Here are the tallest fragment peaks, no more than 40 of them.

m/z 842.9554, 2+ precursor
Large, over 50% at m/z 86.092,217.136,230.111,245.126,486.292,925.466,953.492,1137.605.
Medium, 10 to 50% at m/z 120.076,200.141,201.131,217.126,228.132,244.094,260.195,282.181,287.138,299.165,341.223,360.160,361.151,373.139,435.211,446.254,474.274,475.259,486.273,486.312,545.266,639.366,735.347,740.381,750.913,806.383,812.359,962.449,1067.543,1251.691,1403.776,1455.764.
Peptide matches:
1) LRESERVTVETHTK (confidence 0.60)
2) other (confidence 0.40)
Neutral mass: 1683.896 Da
Fragment assignments: 486.273 is b4

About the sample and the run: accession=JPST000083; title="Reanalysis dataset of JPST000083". Origin (species): Homo sapiens. iPSC protein digest analysed without prefractionation on a two-meter monolithic silica C18 capillary column coupled to a TripleTOF 5600; data searched with ProteinPilot, X!Tandem and Comet against UniProt/Swiss-Prot human. Experimental condition: strain: 414C2 induced pluripotent stem cell line; material: cells. Digestion of the proteins employed trypsin. Acquisition instrument: TripleTOF 5600.